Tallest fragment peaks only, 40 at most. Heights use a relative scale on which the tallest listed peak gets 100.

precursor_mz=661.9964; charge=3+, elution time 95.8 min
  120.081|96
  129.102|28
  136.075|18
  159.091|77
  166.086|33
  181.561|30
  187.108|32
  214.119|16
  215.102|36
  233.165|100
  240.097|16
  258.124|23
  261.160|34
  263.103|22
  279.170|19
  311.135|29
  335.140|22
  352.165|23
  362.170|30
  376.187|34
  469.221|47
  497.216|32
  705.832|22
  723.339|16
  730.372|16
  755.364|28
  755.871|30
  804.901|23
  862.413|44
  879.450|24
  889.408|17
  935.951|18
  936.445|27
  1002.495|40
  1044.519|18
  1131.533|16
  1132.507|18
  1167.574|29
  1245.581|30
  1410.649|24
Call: IFDVVNEGGEKEKMELF
Confidence: 0.99
Modifications: none
Error: +0.7 ppm
Intensity explained: 56%
Cleavages seen: 8 of 16
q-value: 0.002
Protein: Ryanodine receptor 2 (RYR2, Q92736)
Location: 4173-4189
Protein's organism: Homo sapiens
Measured neutral mass: 1982.967 Da
Peaks accounted for:
  120.081|96 imm(F)
  129.102|28 none
  136.075|18 none
  159.091|77 none
  166.086|33 y1
  181.561|30 none
  187.108|32 DV-CO internal
  214.119|16 VN internal
  215.102|36 DV internal
  233.165|100 a2
  240.097|16 none
  258.124|23 none
  261.160|34 b2
  263.103|22 FD internal
  279.170|19 y2
  311.135|29 none
  335.140|22 none
  352.165|23 none
  362.170|30 FDV internal
  376.187|34 b3
  469.221|47 none
  497.216|32 none
  705.832|22 y12++
  723.339|16 none
  730.372|16 none
  755.364|28 y13++
  755.871|30 y13++ isotope
  804.901|23 y14++
  862.413|44 y15++
  879.450|24 none
  889.408|17 none
  935.951|18 y16++
  936.445|27 y16++ isotope
  1002.495|40 none
  1044.519|18 none
  1131.533|16 none
  1132.507|18 none
  1167.574|29 y10
  1245.581|30 none
  1410.649|24 y12

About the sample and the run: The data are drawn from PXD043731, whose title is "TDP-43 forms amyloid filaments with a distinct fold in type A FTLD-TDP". The sample material stems from Homo sapiens. Digestion of the proteins employed chymotrypsin. The spectra come from Orbitrap Eclipse, and fragmentation was by HCD.